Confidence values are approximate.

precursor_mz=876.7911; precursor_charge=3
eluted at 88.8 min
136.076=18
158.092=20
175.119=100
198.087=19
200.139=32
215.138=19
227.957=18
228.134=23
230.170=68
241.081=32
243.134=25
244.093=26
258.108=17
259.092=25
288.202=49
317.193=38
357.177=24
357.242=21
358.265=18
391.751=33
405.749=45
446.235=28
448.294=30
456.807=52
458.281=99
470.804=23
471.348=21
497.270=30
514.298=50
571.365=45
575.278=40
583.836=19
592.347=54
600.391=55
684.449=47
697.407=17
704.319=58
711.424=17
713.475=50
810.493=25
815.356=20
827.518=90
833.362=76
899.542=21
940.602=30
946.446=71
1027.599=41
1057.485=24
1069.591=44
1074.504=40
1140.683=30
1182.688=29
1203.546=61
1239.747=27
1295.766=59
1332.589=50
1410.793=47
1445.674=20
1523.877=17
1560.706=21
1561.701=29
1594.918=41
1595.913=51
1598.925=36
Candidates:
1. [TMT6plex]-KLELNIQDLEEQLEEEEAAR (85%)
2. K[TMT6plex]LELNIQDLEEQLEEEEAAR (15%)
The site of the modification is ambiguous.
Mods: a TMT 6/10/11-plex tag on the N-terminus | Chemical formula: C109[13C]4H187N28[15N]O42 | Monoisotopic mass: 2627.3493 Da | Explained intensity: 60%
Fragment annotation, assuming the first:
136.076=18 "unknown"
158.092=20 "y1-NH3+"
175.119=100 "y1+"
198.087=19 "unknown"
200.139=32 "internal-LN-CO"
215.138=19 "internal-LE-CO"
227.957=18 "unknown"
228.134=23 "internal-LN"
230.170=68 "cleaved tag"
241.081=32 "internal-EE-H2O"
243.134=25 "internal-LE"
244.093=26 "internal-QD"
258.108=17 "internal-EQ"
259.092=25 "internal-EE"
288.202=49 "unknown"
317.193=38 "y3+"
357.177=24 "internal-ELN"
357.242=21 "b4++"
358.265=18 "b1+"
391.751=33 "unknown"
405.749=45 "b5-NH3++"
446.235=28 "y4+"
448.294=30 "unknown"
456.807=52 "unknown"
458.281=99 "unknown"
470.804=23 "b6++"
471.348=21 "b2+"
497.270=30 "unknown"
514.298=50 "unknown"
571.365=45 "unknown"
575.278=40 "y5+"
583.836=19 "b8-NH3++"
592.347=54 "b8++"
600.391=55 "b3+"
684.449=47 "unknown"
697.407=17 "unknown"
704.319=58 "y6+"
711.424=17 "unknown"
713.475=50 "b4+"
810.493=25 "b5-NH3+"
815.356=20 "y7-H2O+"
827.518=90 "b5+"
833.362=76 "y7+"
899.542=21 "unknown"
940.602=30 "b6+"
946.446=71 "y8+"
1027.599=41 "unknown"
1057.485=24 "y9-NH3+"
1069.591=44 "unknown"
1074.504=40 "y9+"
1140.683=30 "unknown"
1182.688=29 "unknown"
1203.546=61 "y10+"
1239.747=27 "unknown"
1295.766=59 "unknown"
1332.589=50 "y11+"
1410.793=47 "unknown"
1445.674=20 "y12+"
1523.877=17 "unknown"
1560.706=21 "y13+"
1561.701=29 "y13+ iso1"
1594.918=41 "unknown"
1595.913=51 "unknown"
1598.925=36 "unknown"

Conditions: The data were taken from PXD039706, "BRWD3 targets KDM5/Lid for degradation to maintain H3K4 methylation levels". Taxonomy: Drosophila melanogaster. Conditions of this sample: material: embryos; time: 18-24 h after egg laying; extract: anti-HA immunoprecipitation; mixed conditions: BRWD3-HA IP and Oregon-R control IP, 3 replicates each. The sample was digested using trypsin. The instrument in this experiment was Orbitrap Fusion; ions were fragmented by HCD.